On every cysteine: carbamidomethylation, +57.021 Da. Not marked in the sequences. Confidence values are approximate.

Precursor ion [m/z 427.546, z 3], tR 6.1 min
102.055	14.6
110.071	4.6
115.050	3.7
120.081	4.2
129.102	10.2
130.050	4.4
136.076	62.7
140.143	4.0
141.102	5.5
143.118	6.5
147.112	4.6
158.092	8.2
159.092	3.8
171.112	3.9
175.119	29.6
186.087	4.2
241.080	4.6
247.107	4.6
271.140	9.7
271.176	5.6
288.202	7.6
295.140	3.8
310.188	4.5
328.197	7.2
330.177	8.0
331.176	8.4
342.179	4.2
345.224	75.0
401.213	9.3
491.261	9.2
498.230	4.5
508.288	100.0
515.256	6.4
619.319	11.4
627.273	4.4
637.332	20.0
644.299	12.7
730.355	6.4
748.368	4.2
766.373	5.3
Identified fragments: 175.119 y1 +R | 288.202 y2 +L | 345.224 y3 +G | 508.288 y4 +Y | 637.332 y5 +E | 766.373 y6 +E | 330.177 b2 +SK(gg) | 401.213 b3 +A | 515.256 b4 +N | 644.299 b5 +E | 158.092 y1-17 | 271.176 y2-17 | 328.197 y3-17 | 491.261 y4-17 | 619.319 y5-18 | 748.368 y6-18 | 498.230 b4-17 | 627.273 b5-17 | 143.118 internal GL-28 | 171.112 internal GL | 186.087 internal AN | 102.055 Imm-E | 136.076 Imm-Y
Leading candidate: SK(gg)ANEEYGLR
Assignment confidence: confident
Mods: a diglycine remnant of ubiquitin on K2
Cleavages seen: 8 of 9
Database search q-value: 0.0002
Protein: Tight junction protein 2 (Tjp2, Q9Z0U1)
Residues: 293-302
Neutral mass: 1279.616 Da

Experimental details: The biological material was derived from Mus musculus. The peptides result from digestion with trypsin. Precursors were fragmented using HCD; instrument: Orbitrap Fusion.